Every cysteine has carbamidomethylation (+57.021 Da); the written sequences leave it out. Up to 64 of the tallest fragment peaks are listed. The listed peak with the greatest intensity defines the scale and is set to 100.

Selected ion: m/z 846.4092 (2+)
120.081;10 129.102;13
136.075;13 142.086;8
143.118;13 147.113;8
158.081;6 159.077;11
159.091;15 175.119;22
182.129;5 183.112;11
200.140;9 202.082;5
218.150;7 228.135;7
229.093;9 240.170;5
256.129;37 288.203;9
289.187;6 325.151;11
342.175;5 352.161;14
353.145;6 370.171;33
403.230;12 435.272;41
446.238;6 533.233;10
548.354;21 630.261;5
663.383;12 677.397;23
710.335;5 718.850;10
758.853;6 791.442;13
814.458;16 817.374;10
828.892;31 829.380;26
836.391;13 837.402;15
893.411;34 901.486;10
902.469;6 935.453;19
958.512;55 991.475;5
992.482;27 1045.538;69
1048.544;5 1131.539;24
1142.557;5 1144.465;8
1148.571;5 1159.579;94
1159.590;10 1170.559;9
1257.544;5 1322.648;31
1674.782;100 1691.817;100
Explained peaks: 175.12 y(1)+, 288.20 y(2)+, 435.27 y(3)+, 548.35 y(4)+, 677.40 y(5)+, 814.46 y(6)+, 901.49 y(7)+, 958.51 y(8)+, 1045.54 y(9)+, 1159.59 y(10)+, 1322.65 y(11)+, 718.85 y(12)++, 142.09 b(1)+, 256.13 b(2)+, 370.17 b(3)+, 533.23 b(4)+, 1144.47 b(10)+, 1257.54 b(11)+, 1142.56 y(10)-NH3+, 710.34 y(12)-NH3++, 352.16 b(3)-H2O+, 353.15 b(3)-NH3+, 228.14 a(2)+, 342.18 a(3)+, 837.40 precursor-H2O++, 1691.82 precursor+, 202.08 int NS, 229.09 int NN, 120.08 Imm-F, 136.08 Imm-Y
Likeliest peptide: [+27.9949]-LNNYNSGSHEIFLR
Confidence: fair
Other possibilities: none
Measured neutral mass: 1690.804 Da

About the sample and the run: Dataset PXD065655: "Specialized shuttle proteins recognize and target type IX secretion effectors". The origin of the sample is Flavobacterium johnsoniae. Sample details: strain: CJ1827 (streptomycin-resistant derivative of ATCC 17061); material: cell lysate; medium: Casitone Yeast Extract (CYE); extract: anti-GFP co-immunoprecipitation after DSSO cross-linking. Digestion of the proteins employed trypsin. Instrument of acquisition: Q Exactive Plus. Note that fragments of known charge are reported as if singly charged.